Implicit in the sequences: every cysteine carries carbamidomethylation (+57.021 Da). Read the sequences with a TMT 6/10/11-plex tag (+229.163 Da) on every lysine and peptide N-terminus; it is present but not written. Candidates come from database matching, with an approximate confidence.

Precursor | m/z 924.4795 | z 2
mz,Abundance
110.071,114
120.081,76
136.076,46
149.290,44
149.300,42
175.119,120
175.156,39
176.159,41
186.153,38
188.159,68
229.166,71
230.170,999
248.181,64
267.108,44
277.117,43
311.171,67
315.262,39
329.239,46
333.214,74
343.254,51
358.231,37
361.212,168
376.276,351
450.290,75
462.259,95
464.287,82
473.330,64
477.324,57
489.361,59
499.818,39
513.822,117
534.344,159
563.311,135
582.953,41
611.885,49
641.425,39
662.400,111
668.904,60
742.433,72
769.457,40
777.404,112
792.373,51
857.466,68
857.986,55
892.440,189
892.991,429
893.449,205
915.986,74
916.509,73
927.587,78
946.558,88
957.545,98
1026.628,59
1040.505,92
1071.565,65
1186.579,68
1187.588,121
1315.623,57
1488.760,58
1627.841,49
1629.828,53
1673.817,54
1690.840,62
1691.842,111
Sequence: MTTVDDFFQGTK (probable)
Modifications: only the fixed ones
Formula: C77[13C]8H132N16[15N]2O25S
Precursor mass error: -5.2 ppm
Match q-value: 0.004
Cleavage: one end was not made by the enzyme
Residues the ladder does not order: V4-D5
Ion assignments: imm. F 120.08; tag ion 230.17; a1 333.21; b1 361.21; y1 376.28; b2 462.26; y2 477.32; y3 534.34; b3 563.31; y4 662.40; b5 777.40; b6 892.44; b6 isotope 893.45; precursor-NH3^2 915.99; y7 1071.57; b8 1186.58

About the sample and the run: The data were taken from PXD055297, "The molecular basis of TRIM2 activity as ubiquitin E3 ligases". The study covers Homo sapiens and Mus musculus. Digestion: trypsin. MS2 fragmentation method: HCD.